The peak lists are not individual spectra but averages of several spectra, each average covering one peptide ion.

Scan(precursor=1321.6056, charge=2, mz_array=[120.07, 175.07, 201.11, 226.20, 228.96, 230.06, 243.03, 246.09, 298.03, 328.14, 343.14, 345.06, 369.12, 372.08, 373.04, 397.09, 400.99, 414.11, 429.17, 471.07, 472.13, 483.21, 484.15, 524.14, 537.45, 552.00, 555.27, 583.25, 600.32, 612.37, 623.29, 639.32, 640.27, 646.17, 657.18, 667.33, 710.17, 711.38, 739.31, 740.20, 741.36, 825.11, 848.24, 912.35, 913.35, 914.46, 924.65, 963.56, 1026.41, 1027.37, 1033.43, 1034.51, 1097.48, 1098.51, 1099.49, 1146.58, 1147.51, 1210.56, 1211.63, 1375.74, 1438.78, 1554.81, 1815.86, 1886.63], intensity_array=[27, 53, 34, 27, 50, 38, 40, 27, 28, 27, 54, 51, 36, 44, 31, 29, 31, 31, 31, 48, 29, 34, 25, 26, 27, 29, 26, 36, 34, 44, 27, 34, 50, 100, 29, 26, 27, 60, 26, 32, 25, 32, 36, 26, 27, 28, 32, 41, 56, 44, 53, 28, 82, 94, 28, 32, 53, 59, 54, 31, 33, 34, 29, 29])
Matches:
1. VENQEGVAN[+0.9840]FDDILANSDAFM[+15.9949]VAR [70%]
2. VENQEGVANFDDILAN[+0.9840]SDAFM[+15.9949]VAR [25%]
Peak labels under the best match:
175.07 → y1 +R
246.09 → y2 +A
345.06 → y3 +V
639.32 → y5 +FM[+15.9949]
710.17 → y6 +A
912.35 → y8 +SD
1026.41 → y9 +N
1097.48 → y10 +A
1210.56 → y11 +L
1438.78 → y13 +DI
1815.86 → y16 +N[+0.9840]FD
1886.63 → y17 +A
228.96 → b2 +VE
343.14 → b3 +N
471.07 → b4 +Q
600.32 → b5 +E
657.18 → b6 +G
328.14 → y3-17
583.25 → b5-17
640.27 → b6-17
739.31 → b7-17
201.11 → a2
914.46 → a9
120.07 → imm(F)
1027.37 → y9 M+1
1211.63 → y11 M+1

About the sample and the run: This one is from Zea mays. Fragmentation was done with HCD. Low-resolution MS/MS; allow 0.5 m/z on fragment masses.